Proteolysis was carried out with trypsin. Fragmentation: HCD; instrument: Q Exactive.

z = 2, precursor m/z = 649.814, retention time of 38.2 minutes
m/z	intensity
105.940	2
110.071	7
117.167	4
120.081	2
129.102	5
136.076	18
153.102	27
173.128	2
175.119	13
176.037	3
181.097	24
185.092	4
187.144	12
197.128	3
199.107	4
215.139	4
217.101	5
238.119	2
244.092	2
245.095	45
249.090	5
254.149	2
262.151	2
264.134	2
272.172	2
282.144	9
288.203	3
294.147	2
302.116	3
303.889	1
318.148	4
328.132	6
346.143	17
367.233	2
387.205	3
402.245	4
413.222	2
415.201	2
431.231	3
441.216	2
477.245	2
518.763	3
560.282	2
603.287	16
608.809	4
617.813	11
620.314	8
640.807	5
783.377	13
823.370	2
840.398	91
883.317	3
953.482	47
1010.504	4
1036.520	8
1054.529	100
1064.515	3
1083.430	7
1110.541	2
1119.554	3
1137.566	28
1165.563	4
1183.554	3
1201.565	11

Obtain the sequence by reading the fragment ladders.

Precursor neutral mass is 1297.613 Da (m/z 649.814, charge state 2+).

y series, C-terminal residue first, counted from water plus a proton (19.018):
y1 175.119: +156.101 = R
y2 288.203: +113.084 = L/I
y3 402.245: +114.042 = N
y ion 620.314: +218.069 = a gap consistent with A + M(+15.99), or M + S
y ion 783.377: +163.063 = Y
y ion 840.398: +57.021 = G
y ion 953.482: +113.084 = L/I
y ion 1054.529: +101.047 = T
y ion 1201.565: +147.036 = M(+15.99)
Mass difference, last y ion to MH+: 97.06 = P

Starting from a proton (1.007), the b series reads from the N-terminus:
b2 245.095: +244.088 = a gap consistent with D + E, or M(+15.99) + P
b3 346.143: +101.048 = T

Combined: PM[Oxidation]TLGY{218.069}NLR. These steps give only the mass of each gap. L = Leu or Ile.

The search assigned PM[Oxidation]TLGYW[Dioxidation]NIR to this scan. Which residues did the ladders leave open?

218.069: W[Dioxidation], 218.069 by calculation
Peptide mass: 1297.613 Da (calculated).

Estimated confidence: fairly confident, 90%
Interpreted peaks:
* 175.119 = y1
* 288.203 = y2
* 402.245 = y3
* 620.314 = y4
* 783.377 = y5
* 840.398 = y6
* 953.482 = y7
* 477.245 = y7 2+
* 1054.529 = y8
* 1201.565 = y9
* 245.095 = b2
* 346.143 = b3
* 603.287 = y4-NH3
* 823.370 = y6-NH3
* 1036.520 = y8-H2O
* 518.763 = y8-H2O 2+
* 1137.566 = y9-CH4SO
* 1183.554 = y9-H2O
* 181.097 = b2-CH4SO
* 282.144 = b3-CH4SO
* 328.132 = b3-H2O
* 441.216 = b4-H2O
* 217.101 = a2
* 318.148 = a3
* 617.813 = p-CH4SO 2+
* 640.807 = p-H2O 2+
* 187.144 = TL-CO internal
* 197.128 = TL-H2O internal
* 215.139 = TL internal
* 249.090 = M[Oxidation]T internal
* 136.076 = Y immonium